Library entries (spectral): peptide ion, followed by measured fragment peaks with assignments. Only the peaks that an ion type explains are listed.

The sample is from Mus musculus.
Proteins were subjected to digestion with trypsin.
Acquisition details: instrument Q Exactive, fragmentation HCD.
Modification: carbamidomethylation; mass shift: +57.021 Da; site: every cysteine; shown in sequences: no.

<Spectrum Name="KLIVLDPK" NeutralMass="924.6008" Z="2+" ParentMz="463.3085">
<Mz>70.066 72.081 84.081 86.097 101.108 129.102 130.087 147.113 185.165 213.160 226.155 244.166 355.273 682.452 684.435</Mz>
<y>54 48 58 56 9 62 7 25 5 5 14 100 4 21 8</y>
<assignment>"imm P" "imm V" "imm K-17" "imm L/I" "a1" "y1-18" "y1-17" "y1" "int(IV-28)" "int(IV)" "y2-18" "y2" "b3" "b6" "y6"</assignment>
</Spectrum>
Estimated confidence: 99%